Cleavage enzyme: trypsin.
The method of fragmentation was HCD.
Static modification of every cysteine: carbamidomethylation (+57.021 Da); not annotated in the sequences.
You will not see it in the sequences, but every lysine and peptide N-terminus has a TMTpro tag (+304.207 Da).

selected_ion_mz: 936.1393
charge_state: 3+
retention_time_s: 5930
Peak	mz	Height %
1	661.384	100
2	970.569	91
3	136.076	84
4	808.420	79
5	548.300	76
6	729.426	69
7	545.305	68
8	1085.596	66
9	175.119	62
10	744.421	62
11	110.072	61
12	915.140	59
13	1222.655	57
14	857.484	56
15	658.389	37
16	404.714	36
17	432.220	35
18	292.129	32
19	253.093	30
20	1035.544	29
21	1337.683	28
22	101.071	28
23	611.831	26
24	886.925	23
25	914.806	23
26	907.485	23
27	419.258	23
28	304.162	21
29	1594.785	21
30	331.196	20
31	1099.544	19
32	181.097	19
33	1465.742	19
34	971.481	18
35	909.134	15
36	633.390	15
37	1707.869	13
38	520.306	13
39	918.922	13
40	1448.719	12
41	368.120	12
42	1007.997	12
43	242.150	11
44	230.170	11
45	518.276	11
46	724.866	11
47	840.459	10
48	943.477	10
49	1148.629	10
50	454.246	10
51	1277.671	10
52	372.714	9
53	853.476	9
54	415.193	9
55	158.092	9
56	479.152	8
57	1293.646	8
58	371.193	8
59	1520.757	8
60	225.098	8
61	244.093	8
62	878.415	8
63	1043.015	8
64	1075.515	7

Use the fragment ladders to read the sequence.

Neutral precursor mass: 2805.396 Da, from m/z 936.1393 at charge 3+.

Series: y; read from: C-terminus; start: water plus a proton (19.018):
y1 175.119: +156.101 = R
y2 304.162: +129.043 = E
y3 432.220: +128.058 = Q
y4 545.305: +113.085 = L/I
y5 658.389: +113.084 = L/I
y6 729.426: +71.037 = A
y7 857.484: +128.058 = Q
y8 970.569: +113.085 = L/I
y9 1085.596: +115.027 = D
y10 1222.655: +137.059 = H
y11 1337.683: +115.028 = D
y12 1465.742: +128.059 = Q
y13 1594.785: +129.043 = E
y14 1707.869: +113.084 = L/I
Between the last y ion and the whole peptide (MH+): 1098.53 = a gap, left open

b fragments, read from the N-terminus, starting with one proton (1.007):
b1 419.258: +418.251 = N with the terminal +304.21
b2 548.300: +129.042 = E
b3 661.384: +113.084 = L/I
b4 808.420: +147.036 = M(+15.99)
b5 971.481: +163.061 = Y
b6 1099.544: +128.063 = Q

The match is the peptide NELM[+15.9949]YQLEQDHDLQAILQER. Its calculated mass is 2805.393 Da. The masses do not tell L from I, so that choice is not read from the ladders.

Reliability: firm, 99%
Labelled peaks: y1 +R (175.119), y2 +E (304.162), y3 +Q (432.220), y4 +L (545.305), y5 +I (658.389), y6 +A (729.426), y7 +Q (857.484), y8 +L (970.569), y9 +D (1085.596), y10 +H (1222.655), y10 2+ (611.831), y11 +D (1337.683), y12 +Q (1465.742), y13 +E (1594.785), y14 +L (1707.869), b1 +N (419.258), b2 +E (548.300), b3 +L (661.384), b4 +M[+15.9949] (808.420), b5 +Y (971.481), b6 +Q (1099.544), b12 2+ (918.922), y1-NH3 (158.092), y3-NH3 (415.193), y7-NH3 (840.459), y12-NH3 (1448.719), y12-NH3 2+ (724.866), b4-CH4SO (744.421), b5-CH4SO (907.485), b6-CH4SO (1035.544), b7-CH4SO (1148.629), b8-CH4SO (1277.671), b10-CH4SO (1520.757), a2 (520.306), a3 (633.390), precursor-CH4SO 3+ (914.806), internal DH-CO (225.098), internal QL (242.150), internal QD (244.093), internal DH (253.093), internal YQ (292.129), internal DHD (368.120), internal QLE (371.193), imm(Q) (101.071), imm(H) (110.072), imm(Y) (136.076), precursor-CH4SO 3+ 13C (915.140)